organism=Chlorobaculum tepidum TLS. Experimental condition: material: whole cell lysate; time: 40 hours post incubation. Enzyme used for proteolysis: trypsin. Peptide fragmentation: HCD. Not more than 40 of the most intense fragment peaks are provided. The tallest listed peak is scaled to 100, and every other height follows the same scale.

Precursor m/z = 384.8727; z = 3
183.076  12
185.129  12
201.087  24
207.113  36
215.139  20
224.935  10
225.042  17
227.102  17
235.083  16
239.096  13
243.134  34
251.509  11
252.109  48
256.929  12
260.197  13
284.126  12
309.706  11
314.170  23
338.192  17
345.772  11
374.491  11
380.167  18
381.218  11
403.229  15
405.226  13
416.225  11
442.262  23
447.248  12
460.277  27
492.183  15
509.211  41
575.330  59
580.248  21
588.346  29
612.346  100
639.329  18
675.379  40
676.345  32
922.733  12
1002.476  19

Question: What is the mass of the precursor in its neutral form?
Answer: From (m/z − 1.00728) × 3 we get 1151.596 Da.

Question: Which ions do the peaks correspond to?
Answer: y2 +IK = 260.197, y4 +EA = 460.277, b2 +NH = 252.109, b3 +Q = 380.167, b4 +E = 509.211, b5 +A = 580.248, y4-H2O = 442.262, b2-NH3 = 235.083, b4-NH3 = 492.183

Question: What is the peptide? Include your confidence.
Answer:
1. NHQEAIEAIK - 99%
Probable co-eluting peptide: LEAYSGKLDR (3+, m/z 384.54): b2 = 243.134, b3 = 314.170, y3 = 403.229, y5 = 588.346, y6 = 675.379